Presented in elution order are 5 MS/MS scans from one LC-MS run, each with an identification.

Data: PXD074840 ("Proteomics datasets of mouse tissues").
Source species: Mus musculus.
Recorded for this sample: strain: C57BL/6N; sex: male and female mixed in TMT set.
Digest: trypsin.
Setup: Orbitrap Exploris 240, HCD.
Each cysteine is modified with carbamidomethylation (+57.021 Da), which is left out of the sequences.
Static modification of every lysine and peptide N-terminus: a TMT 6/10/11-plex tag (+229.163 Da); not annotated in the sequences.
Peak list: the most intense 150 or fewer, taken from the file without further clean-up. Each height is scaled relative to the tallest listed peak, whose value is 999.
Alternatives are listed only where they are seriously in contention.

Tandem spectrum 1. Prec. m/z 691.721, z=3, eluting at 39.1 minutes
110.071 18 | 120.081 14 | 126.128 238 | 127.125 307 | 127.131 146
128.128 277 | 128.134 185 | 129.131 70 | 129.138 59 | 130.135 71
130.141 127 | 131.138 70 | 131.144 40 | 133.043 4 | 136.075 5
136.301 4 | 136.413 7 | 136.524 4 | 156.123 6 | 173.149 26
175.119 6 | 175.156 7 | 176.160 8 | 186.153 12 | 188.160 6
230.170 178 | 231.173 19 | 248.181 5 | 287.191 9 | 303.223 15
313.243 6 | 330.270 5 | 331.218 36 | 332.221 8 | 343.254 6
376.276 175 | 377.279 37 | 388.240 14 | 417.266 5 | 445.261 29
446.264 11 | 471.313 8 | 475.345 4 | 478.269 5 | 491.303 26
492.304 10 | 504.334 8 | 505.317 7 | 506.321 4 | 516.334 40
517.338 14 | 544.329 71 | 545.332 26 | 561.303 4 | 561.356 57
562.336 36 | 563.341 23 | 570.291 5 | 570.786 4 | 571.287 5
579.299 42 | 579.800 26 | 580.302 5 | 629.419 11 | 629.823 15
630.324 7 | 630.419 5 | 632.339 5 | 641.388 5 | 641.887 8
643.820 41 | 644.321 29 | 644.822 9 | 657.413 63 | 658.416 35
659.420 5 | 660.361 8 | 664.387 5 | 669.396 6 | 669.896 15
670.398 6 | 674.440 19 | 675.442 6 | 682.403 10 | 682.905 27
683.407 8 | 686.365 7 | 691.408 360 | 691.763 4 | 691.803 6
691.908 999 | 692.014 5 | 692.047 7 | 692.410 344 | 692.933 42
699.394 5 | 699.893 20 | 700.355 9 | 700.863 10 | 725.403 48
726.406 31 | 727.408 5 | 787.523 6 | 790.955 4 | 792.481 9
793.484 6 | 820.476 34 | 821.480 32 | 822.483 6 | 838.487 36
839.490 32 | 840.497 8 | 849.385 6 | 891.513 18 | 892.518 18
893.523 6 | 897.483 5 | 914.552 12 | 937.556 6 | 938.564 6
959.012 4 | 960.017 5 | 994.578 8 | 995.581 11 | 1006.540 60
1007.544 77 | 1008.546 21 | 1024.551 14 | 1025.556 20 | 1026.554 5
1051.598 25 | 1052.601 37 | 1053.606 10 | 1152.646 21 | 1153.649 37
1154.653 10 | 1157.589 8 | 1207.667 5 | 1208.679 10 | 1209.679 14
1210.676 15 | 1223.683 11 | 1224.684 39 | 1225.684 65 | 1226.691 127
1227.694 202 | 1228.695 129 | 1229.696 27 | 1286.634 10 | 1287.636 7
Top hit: RHVFGESDELIGQK - confident
Assignments:
110.071 immonium H
120.081 immonium F
126.128 reporter ion
127.125 reporter ion
127.131 reporter ion
128.128 reporter ion
128.134 reporter ion
129.131 reporter ion
129.138 reporter ion
130.135 reporter ion
130.141 reporter ion
131.138 reporter ion
131.144 reporter ion
230.170 whole tag
231.173 whole tag M+1
376.276 y1
377.279 y1 M+1
478.269 b6 2+
504.334 y2
505.317 b2-H2O
506.321 b2-H2O M+1
544.329 y3-NH3
545.332 y3-NH3 M+1
561.356 y3
570.291 b8-H2O 2+
570.786 b8-NH3 2+
571.287 b8-NH3 2+ M+1
579.299 b8 2+
579.800 b8 2+ M+1
580.302 b8 2+ M+2
643.820 b9 2+
644.321 b9 2+ M+1
644.822 b9 2+ M+2
657.413 y4-NH3
658.416 y4-NH3 M+1
659.420 y4-NH3 M+2
674.440 y4
675.442 y4 M+1
700.355 b10 2+
700.863 b10 2+ M+1
787.523 y5
1024.551 b7-H2O
1157.589 b8
1286.634 b9
1287.636 b9 M+1
Another precursor seems to contribute: TGGVLYADK (2+), giving b2 388.240, b3 445.261, y2 491.303, y3 562.336, y4 725.403, b6 820.476, y5 838.487, b7 891.513, y6 937.556, y7 994.578, b8 1006.540, y8 1051.598

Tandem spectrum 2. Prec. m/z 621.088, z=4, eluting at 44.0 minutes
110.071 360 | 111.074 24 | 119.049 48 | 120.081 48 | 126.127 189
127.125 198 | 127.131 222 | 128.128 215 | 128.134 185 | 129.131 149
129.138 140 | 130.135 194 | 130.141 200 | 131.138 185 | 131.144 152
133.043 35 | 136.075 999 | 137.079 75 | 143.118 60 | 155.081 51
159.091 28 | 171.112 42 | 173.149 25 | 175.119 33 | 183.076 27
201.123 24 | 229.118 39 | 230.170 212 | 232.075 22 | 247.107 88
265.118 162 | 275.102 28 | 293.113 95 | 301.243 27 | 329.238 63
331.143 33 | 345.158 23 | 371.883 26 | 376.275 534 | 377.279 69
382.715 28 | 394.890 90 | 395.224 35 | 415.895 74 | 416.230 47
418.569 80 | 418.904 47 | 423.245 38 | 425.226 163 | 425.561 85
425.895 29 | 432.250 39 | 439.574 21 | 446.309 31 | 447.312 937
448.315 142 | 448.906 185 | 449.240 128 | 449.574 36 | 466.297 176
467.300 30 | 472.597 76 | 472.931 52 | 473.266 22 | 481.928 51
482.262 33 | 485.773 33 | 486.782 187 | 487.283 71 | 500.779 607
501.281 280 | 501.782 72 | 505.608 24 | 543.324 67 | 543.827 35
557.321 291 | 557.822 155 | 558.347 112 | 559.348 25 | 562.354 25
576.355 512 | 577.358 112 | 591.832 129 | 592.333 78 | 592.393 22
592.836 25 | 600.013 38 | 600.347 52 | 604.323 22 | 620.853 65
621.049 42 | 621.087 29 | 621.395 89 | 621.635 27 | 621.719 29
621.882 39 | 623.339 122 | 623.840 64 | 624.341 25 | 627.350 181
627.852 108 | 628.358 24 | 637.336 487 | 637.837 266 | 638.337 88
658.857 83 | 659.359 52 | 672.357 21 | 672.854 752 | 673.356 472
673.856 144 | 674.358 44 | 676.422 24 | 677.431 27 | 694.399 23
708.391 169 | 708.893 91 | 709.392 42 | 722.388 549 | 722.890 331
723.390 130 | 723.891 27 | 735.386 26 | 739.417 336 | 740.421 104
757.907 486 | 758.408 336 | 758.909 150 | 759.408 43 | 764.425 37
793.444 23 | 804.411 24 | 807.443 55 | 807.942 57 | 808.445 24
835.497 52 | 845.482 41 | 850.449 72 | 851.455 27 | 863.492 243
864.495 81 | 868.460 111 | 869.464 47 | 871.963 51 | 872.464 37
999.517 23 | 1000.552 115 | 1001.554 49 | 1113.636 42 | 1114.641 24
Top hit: VHPNSVHICAVAVEYEAK - confident
Assignments:
110.071 immonium H
111.074 immonium H M+1
126.127 reporter ion
127.125 reporter ion
127.131 reporter ion
128.128 reporter ion
128.134 reporter ion
129.131 reporter ion
129.138 reporter ion
130.135 reporter ion
130.141 reporter ion
131.138 reporter ion
131.144 reporter ion
133.043 immonium C(cam)
136.075 immonium Y
137.079 immonium Y M+1
143.118 int. AV-CO
171.112 int. AV
201.123 int. VE-CO
229.118 int. VE
230.170 whole tag
232.075 int. CA
265.118 int. EY-CO
275.102 int. EY-H2O
293.113 int. EY
301.243 a1
329.238 b1
331.143 int. CAV
345.158 int. ICA
371.883 b8 3+
376.275 y1
377.279 y1 M+1
382.715 b5 2+
423.245 b6-H2O 2+
425.226 b9 3+
425.561 b9 3+ M+1
425.895 b9 3+ M+2
432.250 b6 2+
447.312 y2
448.315 y2 M+1
448.906 b10 3+
449.240 b10 3+ M+1
449.574 b10 3+ M+2
466.297 b2
467.300 b2 M+1
481.928 b11 3+
482.262 b11 3+ M+1
500.779 b7 2+
501.281 b7 2+ M+1
501.782 b7 2+ M+2
505.608 b12 3+
557.321 b8 2+
557.822 b8 2+ M+1
558.347 y3-H2O
559.348 y3-H2O M+1
576.355 y3
577.358 y3 M+1
621.087 precursor 4+
637.336 b9 2+
637.837 b9 2+ M+1
638.337 b9 2+ M+2
672.854 b10 2+
673.356 b10 2+ M+1
673.856 b10 2+ M+2
674.358 b10 2+ M+3
722.388 b11 2+
722.890 b11 2+ M+1
723.390 b11 2+ M+2
723.891 b11 2+ M+3
739.417 y4
740.421 y4 M+1
757.907 b12 2+
758.408 b12 2+ M+1
758.909 b12 2+ M+2
759.408 b12 2+ M+3
764.425 b5
807.443 b13 2+
807.942 b13 2+ M+1
808.445 b13 2+ M+2
835.497 a6
845.482 b6-H2O
850.449 y5-H2O
851.455 y5-H2O M+1
863.492 b6
864.495 b6 M+1
868.460 y5
869.464 y5 M+1
871.963 b14 2+
872.464 b14 2+ M+1
999.517 y16-H2O 2+
1000.552 b7
1001.554 b7 M+1
1113.636 b8
1114.641 b8 M+1

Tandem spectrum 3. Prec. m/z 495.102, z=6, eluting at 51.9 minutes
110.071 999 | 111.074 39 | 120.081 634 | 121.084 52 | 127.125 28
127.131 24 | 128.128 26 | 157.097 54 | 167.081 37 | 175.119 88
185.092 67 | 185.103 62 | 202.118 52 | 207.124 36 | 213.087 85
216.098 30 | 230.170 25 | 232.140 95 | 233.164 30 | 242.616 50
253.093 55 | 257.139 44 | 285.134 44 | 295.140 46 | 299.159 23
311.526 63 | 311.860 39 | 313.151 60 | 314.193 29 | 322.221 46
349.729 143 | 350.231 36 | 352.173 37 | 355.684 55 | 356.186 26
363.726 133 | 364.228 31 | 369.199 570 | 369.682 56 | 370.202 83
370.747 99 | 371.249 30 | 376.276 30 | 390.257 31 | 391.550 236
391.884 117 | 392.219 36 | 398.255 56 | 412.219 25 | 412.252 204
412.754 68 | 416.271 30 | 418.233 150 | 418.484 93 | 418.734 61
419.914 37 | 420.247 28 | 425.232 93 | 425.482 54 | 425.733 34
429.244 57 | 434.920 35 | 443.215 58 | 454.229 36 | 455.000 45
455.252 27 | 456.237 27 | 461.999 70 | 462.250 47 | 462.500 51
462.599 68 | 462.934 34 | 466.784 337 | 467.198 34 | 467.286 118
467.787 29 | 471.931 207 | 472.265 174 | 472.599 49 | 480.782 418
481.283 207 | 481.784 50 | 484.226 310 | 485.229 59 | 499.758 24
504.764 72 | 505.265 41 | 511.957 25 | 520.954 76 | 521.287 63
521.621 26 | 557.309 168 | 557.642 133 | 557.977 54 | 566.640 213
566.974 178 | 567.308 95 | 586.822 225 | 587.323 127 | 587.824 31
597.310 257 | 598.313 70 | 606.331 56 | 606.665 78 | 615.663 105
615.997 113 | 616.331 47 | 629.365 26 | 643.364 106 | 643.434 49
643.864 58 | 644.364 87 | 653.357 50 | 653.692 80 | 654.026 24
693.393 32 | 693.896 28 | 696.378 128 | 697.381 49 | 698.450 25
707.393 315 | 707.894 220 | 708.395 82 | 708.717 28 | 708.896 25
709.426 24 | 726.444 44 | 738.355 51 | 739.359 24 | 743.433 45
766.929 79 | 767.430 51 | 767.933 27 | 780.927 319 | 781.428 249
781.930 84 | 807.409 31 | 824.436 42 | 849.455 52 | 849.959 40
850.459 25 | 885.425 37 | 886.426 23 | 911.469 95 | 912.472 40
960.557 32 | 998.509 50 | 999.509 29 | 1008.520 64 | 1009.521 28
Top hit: SRPGVPHPDIQFHFLPSQVIDHGR - confident
Assignments:
110.071 immonium H
111.074 immonium H M+1
120.081 immonium F
121.084 immonium F M+1
127.125 reporter ion
127.131 reporter ion
128.128 reporter ion
157.097 int. GV
167.081 int. PS-H2O
175.119 y1
185.092 int. PS
185.103 y3 2+
213.087 int. PD
216.098 int. SQ
230.170 whole tag
232.140 y2
242.616 y4 2+
253.093 int. DH
257.139 int. FH-CO
285.134 int. FH
295.140 int. PSQ-H2O
299.159 y5 2+
313.151 int. PSQ
314.193 b4 2+
352.173 y3-NH3
363.726 b5 2+
364.228 b5 2+ M+1
369.199 y3
370.202 y3 M+1
391.550 b9 3+
391.884 b9 3+ M+1
392.219 b9 3+ M+2
412.219 int. PSQV
412.252 b6 2+
412.754 b6 2+ M+1
429.244 b10 3+
454.229 int. PDIQ
456.237 y8 2+
467.198 y4-NH3
471.931 b11 3+
472.265 b11 3+ M+1
472.599 b11 3+ M+2
480.782 b7 2+
481.283 b7 2+ M+1
481.784 b7 2+ M+2
484.226 y4
485.229 y4 M+1
504.764 y9 2+
505.265 y9 2+ M+1
520.954 b12 3+
521.287 b12 3+ M+1
521.621 b12 3+ M+2
566.640 b13 3+
566.974 b13 3+ M+1
567.308 b13 3+ M+2
586.822 b9 2+
587.323 b9 2+ M+1
587.824 b9 2+ M+2
597.310 y5
598.313 y5 M+1
615.663 b14 3+
615.997 b14 3+ M+1
616.331 b14 3+ M+2
643.364 b10 2+
643.864 b10 2+ M+1
644.364 b10 2+ M+2
653.357 b15 3+
653.692 b15 3+ M+1
654.026 b15 3+ M+2
696.378 y6
697.381 y6 M+1
698.450 a5
707.393 b11 2+
707.894 b11 2+ M+1
708.395 b11 2+ M+2
708.896 b11 2+ M+3
726.444 b5
738.355 int. PDIQFH
739.359 int. PDIQFH M+1
780.927 b12 2+
781.428 b12 2+ M+1
781.930 b12 2+ M+2
807.409 y7-NH3
824.436 y7
849.455 b13 2+
849.959 b13 2+ M+1
850.459 b13 2+ M+2
911.469 y8
912.472 y8 M+1
960.557 b7
1008.520 y9
1009.521 y9 M+1

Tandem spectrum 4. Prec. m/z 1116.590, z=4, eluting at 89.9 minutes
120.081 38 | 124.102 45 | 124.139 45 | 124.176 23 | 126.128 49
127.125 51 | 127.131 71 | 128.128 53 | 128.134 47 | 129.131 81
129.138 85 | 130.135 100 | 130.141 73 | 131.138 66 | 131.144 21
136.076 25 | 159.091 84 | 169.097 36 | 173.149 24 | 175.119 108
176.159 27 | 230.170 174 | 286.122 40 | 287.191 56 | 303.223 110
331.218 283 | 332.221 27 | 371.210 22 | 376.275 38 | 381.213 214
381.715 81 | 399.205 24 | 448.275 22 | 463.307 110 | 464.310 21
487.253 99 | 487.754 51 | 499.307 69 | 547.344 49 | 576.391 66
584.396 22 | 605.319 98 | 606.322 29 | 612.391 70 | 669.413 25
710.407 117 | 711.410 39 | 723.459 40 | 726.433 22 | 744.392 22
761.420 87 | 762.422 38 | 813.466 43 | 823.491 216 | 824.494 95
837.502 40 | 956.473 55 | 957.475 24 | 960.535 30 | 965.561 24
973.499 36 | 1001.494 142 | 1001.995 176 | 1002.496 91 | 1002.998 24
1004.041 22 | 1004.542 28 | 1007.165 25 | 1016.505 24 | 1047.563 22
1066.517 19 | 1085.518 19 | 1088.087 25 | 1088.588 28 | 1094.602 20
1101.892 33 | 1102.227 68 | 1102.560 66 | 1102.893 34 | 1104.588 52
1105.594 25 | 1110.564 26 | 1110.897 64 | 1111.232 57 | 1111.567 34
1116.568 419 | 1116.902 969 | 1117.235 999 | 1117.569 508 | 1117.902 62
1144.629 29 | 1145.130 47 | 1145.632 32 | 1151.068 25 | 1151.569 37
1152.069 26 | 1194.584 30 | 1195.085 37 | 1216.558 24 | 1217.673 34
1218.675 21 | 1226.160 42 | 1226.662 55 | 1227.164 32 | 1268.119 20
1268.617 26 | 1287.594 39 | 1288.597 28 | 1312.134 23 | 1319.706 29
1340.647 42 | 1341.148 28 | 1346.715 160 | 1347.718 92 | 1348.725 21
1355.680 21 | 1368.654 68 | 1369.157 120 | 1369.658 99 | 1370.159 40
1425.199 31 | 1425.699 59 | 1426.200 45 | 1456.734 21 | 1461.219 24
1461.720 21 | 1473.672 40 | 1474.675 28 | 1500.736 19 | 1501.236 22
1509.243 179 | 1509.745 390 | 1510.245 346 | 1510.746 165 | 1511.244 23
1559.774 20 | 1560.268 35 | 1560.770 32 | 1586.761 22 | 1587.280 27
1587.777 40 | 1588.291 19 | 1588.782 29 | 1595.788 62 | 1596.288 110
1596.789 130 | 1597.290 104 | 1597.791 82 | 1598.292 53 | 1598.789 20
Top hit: FAVYLPPQAESGKCPALYWLSGLTCTEQNFISK - confident
Assignments:
120.081 immonium F
126.128 reporter ion
127.125 reporter ion
127.131 reporter ion
128.128 reporter ion
128.134 reporter ion
129.131 reporter ion
129.138 reporter ion
130.135 reporter ion
130.141 reporter ion
131.138 reporter ion
131.144 reporter ion
136.076 immonium Y
159.091 immonium W
230.170 whole tag
376.275 y1
448.275 b2
463.307 y2
464.310 y2 M+1
547.344 b3
576.391 y3
710.407 b4
711.410 b4 M+1
723.459 y4
823.491 b5
824.494 b5 M+1
837.502 y5
965.561 y6
1004.041 b14 2+
1004.542 b14 2+ M+1
1088.087 b16 2+
1088.588 b16 2+ M+1
1094.602 y7
1144.629 b17 2+
1145.130 b17 2+ M+1
1145.632 b17 2+ M+2
1226.160 b18 2+
1226.662 b18 2+ M+1
1227.164 b18 2+ M+2
1355.680 y9
1456.734 y10

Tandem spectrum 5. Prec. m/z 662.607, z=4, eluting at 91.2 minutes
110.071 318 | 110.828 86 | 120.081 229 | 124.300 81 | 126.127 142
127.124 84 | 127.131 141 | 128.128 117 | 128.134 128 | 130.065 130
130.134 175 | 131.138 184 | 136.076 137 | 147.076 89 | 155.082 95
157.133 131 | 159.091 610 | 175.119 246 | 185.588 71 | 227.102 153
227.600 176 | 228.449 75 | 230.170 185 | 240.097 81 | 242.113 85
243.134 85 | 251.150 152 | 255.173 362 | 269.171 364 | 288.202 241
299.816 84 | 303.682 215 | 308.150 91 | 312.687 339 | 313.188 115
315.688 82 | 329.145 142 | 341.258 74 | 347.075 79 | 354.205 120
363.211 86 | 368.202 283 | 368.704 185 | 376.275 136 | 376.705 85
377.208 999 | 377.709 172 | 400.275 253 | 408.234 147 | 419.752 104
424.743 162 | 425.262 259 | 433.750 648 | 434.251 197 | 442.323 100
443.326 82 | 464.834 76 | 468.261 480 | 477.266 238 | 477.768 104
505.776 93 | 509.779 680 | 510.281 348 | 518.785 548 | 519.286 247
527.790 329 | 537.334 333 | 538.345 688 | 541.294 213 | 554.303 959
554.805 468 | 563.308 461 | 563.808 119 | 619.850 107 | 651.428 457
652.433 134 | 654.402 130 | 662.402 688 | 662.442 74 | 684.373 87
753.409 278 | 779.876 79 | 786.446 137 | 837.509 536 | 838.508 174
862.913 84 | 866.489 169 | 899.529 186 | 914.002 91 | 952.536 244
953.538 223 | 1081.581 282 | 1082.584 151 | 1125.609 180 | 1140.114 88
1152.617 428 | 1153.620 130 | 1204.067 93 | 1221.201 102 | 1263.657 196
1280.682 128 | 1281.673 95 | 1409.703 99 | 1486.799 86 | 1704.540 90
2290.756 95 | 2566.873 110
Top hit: LGHSELSTALEQAEDWLLHLR - confident
Assignments:
110.071 immonium H
126.127 reporter ion
127.124 reporter ion
127.131 reporter ion
128.128 reporter ion
128.134 reporter ion
130.134 reporter ion
131.138 reporter ion
159.091 immonium W
175.119 y1
230.170 whole tag
243.134 int. EL
251.150 int. LH
269.171 b3 2+
288.202 y2
303.682 b4-H2O 2+
312.687 b4 2+
313.188 b4 2+ M+1
329.145 int. EQA
368.202 b5-H2O 2+
368.704 b5-H2O 2+ M+1
377.208 b5 2+
377.709 b5 2+ M+1
400.275 b2
408.234 y3-NH3
424.743 b6-H2O 2+
425.262 y3
433.750 b6 2+
434.251 b6 2+ M+1
468.261 b7-H2O 2+
477.266 b7 2+
477.768 b7 2+ M+1
518.785 b8-H2O 2+
519.286 b8-H2O 2+ M+1
527.790 b8 2+
537.334 b3
538.345 y4
541.294 y8 2+
554.303 b9-H2O 2+
554.805 b9-H2O 2+ M+1
563.308 b9 2+
563.808 b9 2+ M+1
619.850 b10 2+
651.428 y5
652.433 y5 M+1
684.373 b11 2+
753.409 b5
837.509 y6
838.508 y6 M+1
866.489 b6
952.536 y7
953.538 y7 M+1
1081.581 y8
1082.584 y8 M+1
1125.609 b9
1152.617 y9
1153.620 y9 M+1
1263.657 y10-NH3
1280.682 y10
1409.703 y11